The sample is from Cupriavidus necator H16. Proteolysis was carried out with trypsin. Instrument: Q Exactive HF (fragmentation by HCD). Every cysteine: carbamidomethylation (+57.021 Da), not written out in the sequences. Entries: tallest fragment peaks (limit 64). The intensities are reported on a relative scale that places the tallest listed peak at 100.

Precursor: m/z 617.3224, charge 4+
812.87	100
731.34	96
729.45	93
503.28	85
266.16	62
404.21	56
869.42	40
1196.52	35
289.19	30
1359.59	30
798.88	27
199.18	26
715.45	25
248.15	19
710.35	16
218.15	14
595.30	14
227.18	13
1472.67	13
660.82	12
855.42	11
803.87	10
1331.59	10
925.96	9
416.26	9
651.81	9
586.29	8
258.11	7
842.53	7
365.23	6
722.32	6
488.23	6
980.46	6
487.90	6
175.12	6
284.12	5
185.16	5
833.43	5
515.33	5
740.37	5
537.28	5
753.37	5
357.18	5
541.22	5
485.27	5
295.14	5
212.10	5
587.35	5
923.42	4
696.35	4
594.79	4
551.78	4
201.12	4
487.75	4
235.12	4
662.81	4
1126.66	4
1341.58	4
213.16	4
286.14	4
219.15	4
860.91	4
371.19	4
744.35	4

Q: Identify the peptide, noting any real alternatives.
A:
1) HKPEFTPHVDTGDYIIIVN[Deamidated]AAK | confident

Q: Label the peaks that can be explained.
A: int(IV-CO) = 185.16, int(II-CO) = 199.18, y2-NH3 = 201.12, int(IV) = 213.16, y2 = 218.15, int(II) = 227.18, int(PH) = 235.12, b2-H2O = 248.15, int(N[Deamidated]AA) = 258.11, b2 = 266.16, int(VN[Deamidated]A) = 286.14, y3 = 289.19, int(VN[Deamidated]AA) = 357.18, y7 2+ = 365.23, y4 = 404.21, b8 2+ = 487.75, b13 3+ = 487.90, b13 3+ M+1 = 488.23, y5 = 503.28, b9 2+ = 537.28, b10 2+ = 594.79, y7 = 729.45, b13 2+ = 731.34, b6 = 740.37, b14-H2O 2+ = 803.87, b14 2+ = 812.87, y8 = 842.53, b15-NH3 2+ = 860.91, b15 2+ = 869.42, b16 2+ = 925.96

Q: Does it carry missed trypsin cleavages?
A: The peptide contains none.